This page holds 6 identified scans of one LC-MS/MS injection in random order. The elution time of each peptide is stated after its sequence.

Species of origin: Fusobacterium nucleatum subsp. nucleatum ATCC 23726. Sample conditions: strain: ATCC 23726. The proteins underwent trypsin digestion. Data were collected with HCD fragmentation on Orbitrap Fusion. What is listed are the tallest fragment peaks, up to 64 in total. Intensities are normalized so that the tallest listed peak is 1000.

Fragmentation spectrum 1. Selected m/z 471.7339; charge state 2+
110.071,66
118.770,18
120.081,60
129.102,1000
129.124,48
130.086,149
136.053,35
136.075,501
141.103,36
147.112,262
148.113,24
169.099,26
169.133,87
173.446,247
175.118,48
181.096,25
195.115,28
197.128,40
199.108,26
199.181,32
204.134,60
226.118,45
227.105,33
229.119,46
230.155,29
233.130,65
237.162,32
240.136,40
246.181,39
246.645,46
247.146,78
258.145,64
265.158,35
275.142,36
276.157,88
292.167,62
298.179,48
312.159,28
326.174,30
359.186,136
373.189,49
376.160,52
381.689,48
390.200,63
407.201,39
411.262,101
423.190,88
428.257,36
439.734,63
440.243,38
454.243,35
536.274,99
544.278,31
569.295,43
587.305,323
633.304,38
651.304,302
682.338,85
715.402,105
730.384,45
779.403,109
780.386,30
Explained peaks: y1 at 147.112, y2 at 276.157, y3 at 423.190, y4 at 536.274, y5 at 651.304, y6 at 779.403, y6++ at 390.200, b2 at 292.167, y1-H2O at 129.102, y1-NH3 at 130.086, y2-H2O at 258.145, y5-CH4SO at 587.305, y6-CH4SO at 715.402, y6-NH3++ at 381.689, b2-NH3 at 275.142, prec-CH4SO++ at 439.734, imm Y at 136.075
Interpretation: YKDIM(+15.99)EK
Confidence in the match: confident
RT (min): 15.6

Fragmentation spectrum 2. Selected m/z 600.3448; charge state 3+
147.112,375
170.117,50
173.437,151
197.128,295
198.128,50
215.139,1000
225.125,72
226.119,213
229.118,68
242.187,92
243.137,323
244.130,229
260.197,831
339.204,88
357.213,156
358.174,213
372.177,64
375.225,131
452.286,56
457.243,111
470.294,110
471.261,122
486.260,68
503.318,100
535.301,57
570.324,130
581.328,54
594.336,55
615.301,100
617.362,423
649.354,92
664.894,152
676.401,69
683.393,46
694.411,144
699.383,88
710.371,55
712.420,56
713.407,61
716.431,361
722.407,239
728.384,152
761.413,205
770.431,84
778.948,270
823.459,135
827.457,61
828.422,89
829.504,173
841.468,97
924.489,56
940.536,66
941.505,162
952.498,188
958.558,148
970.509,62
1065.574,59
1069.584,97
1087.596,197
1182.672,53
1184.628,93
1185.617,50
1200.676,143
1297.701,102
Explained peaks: y1 at 147.112, y2 at 260.197, y3 at 375.225, y4 at 503.318, y5 at 617.362, y6 at 716.431, y8 at 958.558, y9 at 1087.596, y10 at 1200.676, y11++ at 664.894, y12++ at 722.407, y13++ at 778.948, b2 at 243.137, b6 at 712.420, b7 at 841.468, b8 at 970.509, b10 at 1182.672, y2-H2O at 242.187, y3-H2O at 357.213, y8-H2O at 940.536, y9-H2O at 1069.584, y9-H2O++ at 535.301, y12-H2O++ at 713.407, b2-H2O at 225.125, b5-H2O at 581.328, b6-H2O at 694.411, b7-H2O at 823.459, b8-H2O at 952.498, b9-H2O at 1065.574, b13-H2O++ at 761.413, a2 at 215.139, prec-H2O+++ at 594.336, internal-ID at 229.118, internal-DK at 244.130, internal-NKD at 358.174, internal-LEE at 372.177, internal-VNKD at 457.243, internal-IIDK at 470.294
Interpretation: EIIDKLEELVNKDIK
Confidence in the match: confident
RT (min): 32.8

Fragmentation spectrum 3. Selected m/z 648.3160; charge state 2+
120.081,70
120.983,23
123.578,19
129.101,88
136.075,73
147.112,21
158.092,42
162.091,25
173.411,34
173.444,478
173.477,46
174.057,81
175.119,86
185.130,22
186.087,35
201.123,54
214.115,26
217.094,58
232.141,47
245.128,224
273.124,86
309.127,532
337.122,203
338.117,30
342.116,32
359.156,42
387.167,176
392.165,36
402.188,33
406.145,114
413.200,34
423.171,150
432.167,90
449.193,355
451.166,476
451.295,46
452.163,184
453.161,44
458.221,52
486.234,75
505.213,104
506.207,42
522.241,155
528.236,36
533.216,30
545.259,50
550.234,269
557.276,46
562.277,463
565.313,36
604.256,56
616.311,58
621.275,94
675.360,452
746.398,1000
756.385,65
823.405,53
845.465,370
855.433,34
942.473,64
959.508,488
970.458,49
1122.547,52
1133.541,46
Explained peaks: y1 at 175.119, y2 at 232.141, y4 at 449.193, y5 at 562.277, y6 at 675.360, y7 at 746.398, y8 at 845.465, y9 at 959.508, b1 at 174.057, b2 at 337.122, b3 at 451.166, b4 at 550.234, b5 at 621.275, y1-NH3 at 158.092, y4-NH3 at 432.167, a2 at 309.127, a3 at 423.171, a4 at 522.241, internal-AI at 185.130, imm Y at 136.075
Interpretation: (+42.01)-MYNVAIIGC(+57.02)GR
Confidence in the match: confident
RT (min): 31.0

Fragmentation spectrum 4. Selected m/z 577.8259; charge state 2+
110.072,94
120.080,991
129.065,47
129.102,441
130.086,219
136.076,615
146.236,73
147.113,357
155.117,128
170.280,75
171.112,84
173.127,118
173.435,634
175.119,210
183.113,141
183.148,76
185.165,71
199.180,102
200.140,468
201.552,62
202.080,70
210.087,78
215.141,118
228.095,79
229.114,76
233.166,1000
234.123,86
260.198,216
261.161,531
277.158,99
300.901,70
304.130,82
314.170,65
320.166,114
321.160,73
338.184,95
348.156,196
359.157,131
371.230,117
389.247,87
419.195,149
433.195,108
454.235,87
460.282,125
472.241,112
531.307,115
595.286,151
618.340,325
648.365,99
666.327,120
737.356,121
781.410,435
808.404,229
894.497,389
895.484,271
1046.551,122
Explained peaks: y1 at 147.113, y2 at 260.198, y3 at 389.247, y4 at 460.282, y5 at 531.307, y6 at 618.340, y7 at 781.410, y8 at 894.497, b2 at 261.161, y1-H2O at 129.102, y1-NH3 at 130.086, y3-H2O at 371.230, a2 at 233.166, internal-IY at 277.158, internal-AEL at 314.170, internal-SAAE at 359.157, imm F at 120.080, imm Y at 136.076
Interpretation: FLIYSAAELK
Confidence in the match: confident
RT (min): 31.4

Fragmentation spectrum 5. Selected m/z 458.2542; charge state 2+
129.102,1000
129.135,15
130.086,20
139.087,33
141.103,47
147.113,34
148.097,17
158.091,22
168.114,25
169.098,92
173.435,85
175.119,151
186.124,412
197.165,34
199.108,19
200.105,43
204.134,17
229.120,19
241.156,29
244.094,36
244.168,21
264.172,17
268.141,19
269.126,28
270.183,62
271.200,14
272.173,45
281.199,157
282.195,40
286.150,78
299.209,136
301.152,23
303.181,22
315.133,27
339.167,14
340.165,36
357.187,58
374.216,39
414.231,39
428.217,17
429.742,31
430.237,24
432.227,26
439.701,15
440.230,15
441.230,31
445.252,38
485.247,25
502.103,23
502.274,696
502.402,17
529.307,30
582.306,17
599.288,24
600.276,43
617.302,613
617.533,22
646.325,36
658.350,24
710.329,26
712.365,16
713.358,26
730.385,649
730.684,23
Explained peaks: y1 at 175.119, y2 at 303.181, y3 at 374.216, y4 at 445.252, y5 at 502.274, y6 at 617.302, y7 at 730.385, y8++ at 429.742, b2 at 186.124, b3 at 299.209, b4 at 414.231, y1-NH3 at 158.091, y2-NH3 at 286.150, y3-NH3 at 357.187, y5-NH3 at 485.247, y6-H2O at 599.288, y6-NH3 at 600.276, y7-NH3 at 713.358, b2-H2O at 168.114, b2-NH3 at 169.098, b3-H2O at 281.199, b4-NH3++ at 199.108, internal-AQ at 200.105, internal-LD at 229.120, internal-DGA at 244.094, internal-DGAA at 315.133
Interpretation: GKLDGAAQR
Confidence in the match: confident
RT (min): 14.5

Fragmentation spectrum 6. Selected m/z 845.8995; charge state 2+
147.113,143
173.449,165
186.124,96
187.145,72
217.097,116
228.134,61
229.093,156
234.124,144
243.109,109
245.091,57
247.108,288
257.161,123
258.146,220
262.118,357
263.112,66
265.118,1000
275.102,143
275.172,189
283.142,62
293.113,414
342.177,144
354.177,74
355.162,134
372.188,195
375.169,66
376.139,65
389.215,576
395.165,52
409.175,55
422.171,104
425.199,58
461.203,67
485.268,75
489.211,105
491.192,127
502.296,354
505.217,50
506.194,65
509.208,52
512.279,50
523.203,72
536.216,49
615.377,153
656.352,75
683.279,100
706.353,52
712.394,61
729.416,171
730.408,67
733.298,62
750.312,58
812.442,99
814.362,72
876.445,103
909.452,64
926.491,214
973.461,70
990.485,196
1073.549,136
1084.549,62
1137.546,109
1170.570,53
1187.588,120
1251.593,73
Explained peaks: y1 at 147.113, y2 at 275.172, y3 at 389.215, y4 at 502.296, y5 at 615.377, y6 at 729.416, y7 at 876.445, y8 at 990.485, y9 at 1137.546, y10 at 1251.593, b2 at 293.113, y2-H2O at 257.161, y2-NH3 at 258.146, y3-NH3 at 372.188, y4-NH3 at 485.268, y6-NH3 at 712.394, y8-NH3 at 973.461, b2-H2O at 275.102, b3-H2O at 422.171, b4-H2O at 536.216, b5-H2O at 683.279, a2 at 265.118, internal-NL at 228.134, internal-FN-CO at 234.124, internal-NQ at 243.109, internal-FN at 262.118, internal-M(+15.99)NL at 375.169, internal-NM(+15.99)NL at 489.211
Interpretation: EYFNFNM(+15.99)NLLNQK
Confidence in the match: confident
RT (min): 31.5